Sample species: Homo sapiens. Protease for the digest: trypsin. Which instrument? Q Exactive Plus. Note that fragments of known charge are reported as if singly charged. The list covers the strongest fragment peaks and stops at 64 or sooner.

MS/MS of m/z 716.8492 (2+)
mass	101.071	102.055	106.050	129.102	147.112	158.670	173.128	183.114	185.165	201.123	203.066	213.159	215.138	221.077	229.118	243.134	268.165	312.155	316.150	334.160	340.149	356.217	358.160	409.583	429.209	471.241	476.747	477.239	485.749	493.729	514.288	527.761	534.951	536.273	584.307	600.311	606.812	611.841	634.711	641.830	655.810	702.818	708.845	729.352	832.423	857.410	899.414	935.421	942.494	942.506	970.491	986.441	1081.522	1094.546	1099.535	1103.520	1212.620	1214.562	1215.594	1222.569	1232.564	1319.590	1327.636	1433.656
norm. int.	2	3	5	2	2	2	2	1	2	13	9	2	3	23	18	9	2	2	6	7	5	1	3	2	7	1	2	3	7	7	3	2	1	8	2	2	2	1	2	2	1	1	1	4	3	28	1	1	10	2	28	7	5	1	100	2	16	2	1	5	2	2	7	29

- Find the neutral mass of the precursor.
  That works out to 1431.684 Da: (m/z − 1.00728) × 2.

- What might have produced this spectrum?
  LSENREQLELDS
How sure: firm, 99%

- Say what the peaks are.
    101.071 immonium Q
  102.055 immonium E
  106.050 y_1
  173.128 a_2
  183.114 b_2-H2O
  201.123 b_2
  203.066 y_2-H2O
  215.138 int LE-CO
  221.077 y_2
  229.118 int LD
  243.134 int LE
  312.155 b_3-H2O
  316.150 y_3-H2O
  334.160 y_3
  340.149 int ELD-H2O
  356.217 int LEL
  358.160 int ELD
  429.209 b_7^2+
  471.241 int LELD
  476.747 b_8-H2O^2+
  477.239 b_8-NH3^2+
  485.749 b_8^2+
  600.311 b_5
  606.812 b_10^2+
  655.810 b_11-NH3^2+
  729.352 b_6
  857.410 b_7
  942.494 a_8
  970.491 b_8
  1081.522 b_9-H2O
  1099.535 b_9
  1103.520 y_9
  1212.620 b_10
  1214.562 y_10-H2O
  1232.564 y_10
  1319.590 y_11
  1327.636 b_11

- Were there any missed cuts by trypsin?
  Total missed: 1 (after R5).

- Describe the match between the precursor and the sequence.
  theoretical_mz=716.8494; error=-0.2 ppm.

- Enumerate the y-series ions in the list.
  y1, y2, y3, y9, y10 and y11.

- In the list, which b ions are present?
  b2, b5, b6, b7, b8, b9, b10 and b11.